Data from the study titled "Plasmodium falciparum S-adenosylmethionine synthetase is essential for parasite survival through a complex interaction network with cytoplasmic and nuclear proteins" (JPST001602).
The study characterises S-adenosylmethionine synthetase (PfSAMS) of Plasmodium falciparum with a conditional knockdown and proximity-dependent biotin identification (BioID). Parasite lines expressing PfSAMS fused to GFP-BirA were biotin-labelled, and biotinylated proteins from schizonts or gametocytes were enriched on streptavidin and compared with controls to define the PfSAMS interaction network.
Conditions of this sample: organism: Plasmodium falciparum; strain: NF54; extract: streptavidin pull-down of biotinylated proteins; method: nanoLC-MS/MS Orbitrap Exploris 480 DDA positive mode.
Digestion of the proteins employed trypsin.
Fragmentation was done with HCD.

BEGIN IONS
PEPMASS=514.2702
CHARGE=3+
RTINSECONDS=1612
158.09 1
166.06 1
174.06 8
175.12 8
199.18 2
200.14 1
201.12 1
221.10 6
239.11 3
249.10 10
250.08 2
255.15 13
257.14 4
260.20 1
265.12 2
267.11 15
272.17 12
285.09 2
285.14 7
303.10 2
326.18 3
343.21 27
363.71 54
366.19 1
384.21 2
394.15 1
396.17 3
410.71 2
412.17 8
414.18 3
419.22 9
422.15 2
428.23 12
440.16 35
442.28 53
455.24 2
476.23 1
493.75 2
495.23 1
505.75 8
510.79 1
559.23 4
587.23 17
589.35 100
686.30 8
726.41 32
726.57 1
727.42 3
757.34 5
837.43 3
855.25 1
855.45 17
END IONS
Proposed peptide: YEEVKEENIFLK
Reliability: probable
Mods: none | Theoretical neutral mass: 1539.7821 Da | Cleavages seen: 3 of 11 | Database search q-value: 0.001
Peak annotations: {"260.20": "y2", "265.12": "a2", "394.15": "a3", "422.15": "b3", "510.79": "y8 2+"}